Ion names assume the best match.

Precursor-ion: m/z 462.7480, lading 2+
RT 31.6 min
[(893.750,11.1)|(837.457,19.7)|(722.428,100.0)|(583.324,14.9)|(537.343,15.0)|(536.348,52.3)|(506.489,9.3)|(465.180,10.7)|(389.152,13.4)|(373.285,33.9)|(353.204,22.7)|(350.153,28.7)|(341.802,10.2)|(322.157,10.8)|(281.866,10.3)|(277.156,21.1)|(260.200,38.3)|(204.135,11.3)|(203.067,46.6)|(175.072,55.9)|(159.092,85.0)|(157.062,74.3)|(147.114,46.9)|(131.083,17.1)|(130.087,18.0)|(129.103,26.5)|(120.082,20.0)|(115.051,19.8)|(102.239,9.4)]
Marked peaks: 129.103 y1-H2O, 130.087 y1-NH3, 147.114 y1, 159.092 immonium W, 175.072 a2, 203.067 b2, 260.200 y2, 277.156 int(YL), 322.157 int(WY-CO), 350.153 int(WY), 353.204 y5-NH3++, 373.285 y3, 389.152 b3, 465.180 int(DWY), 536.348 y4, 722.428 y5, 837.457 y6
Sequence: SDWYLLK, near certain
Modifications: none | Elemental formula: C45H65N9O12 | Mass error: +6.7 ppm | Measured neutral mass: 923.481 Da | Cleavage: one end was not made by the enzyme | Stretches of unproven order: none

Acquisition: The sample analysed here came from Desulfofundulus sp. TPOSR. Peptides were generated by digestion with trypsin. The measurements used Orbitrap Exploris 480 as the mass spectrometer and HCD for fragmentation.